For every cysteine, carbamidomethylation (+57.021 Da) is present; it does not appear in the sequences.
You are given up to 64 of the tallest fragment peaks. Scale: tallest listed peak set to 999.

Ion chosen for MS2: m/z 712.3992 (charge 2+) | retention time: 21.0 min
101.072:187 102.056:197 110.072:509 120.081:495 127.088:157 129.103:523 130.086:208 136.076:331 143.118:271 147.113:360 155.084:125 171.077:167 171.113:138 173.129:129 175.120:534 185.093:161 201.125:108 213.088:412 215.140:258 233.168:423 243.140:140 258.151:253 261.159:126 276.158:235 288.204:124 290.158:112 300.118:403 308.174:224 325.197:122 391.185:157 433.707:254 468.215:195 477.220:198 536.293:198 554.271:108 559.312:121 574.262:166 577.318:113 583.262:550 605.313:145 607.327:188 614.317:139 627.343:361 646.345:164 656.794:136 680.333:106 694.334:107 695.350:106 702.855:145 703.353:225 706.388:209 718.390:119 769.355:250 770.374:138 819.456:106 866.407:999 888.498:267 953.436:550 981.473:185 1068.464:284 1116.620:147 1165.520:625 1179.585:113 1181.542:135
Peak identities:
ion	m/z
imm(E)	102.06
imm(H)	110.07
y1-H2O	129.10
y1-NH3	130.09
a2	143.12
y1	147.11
b2	171.11
y2	276.16
b3-H2O	290.16
b3	308.17
y3	391.19
y5	605.31
b5	607.33
y10²⁺	627.34
b6	706.39
y6	718.39
y8	888.50
y9	1116.62
Likeliest peptide: AVHK(succ)AVLTIDEK (prob. 0.90)
Monoisotopic mass: 1422.7718 Da
Precursor error: +8.4 ppm
Bonds covered: 9 of 11
From protein: Alpha-1-antitrypsin (SERPINA1, P01009)
Observed mass: 1422.784 Da
Residues whose order the peaks leave open: A1-V2, T8-I9

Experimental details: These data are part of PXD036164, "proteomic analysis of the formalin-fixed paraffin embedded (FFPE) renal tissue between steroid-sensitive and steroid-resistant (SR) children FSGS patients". Source species: Homo sapiens. Sample details: material: kidney biopsy, formalin-fixed paraffin-embedded; clinical group: focal segmental glomerulosclerosis (children). The sample was digested using trypsin. Spectra were acquired by HCD fragmentation; the instrument was Q Exactive HF.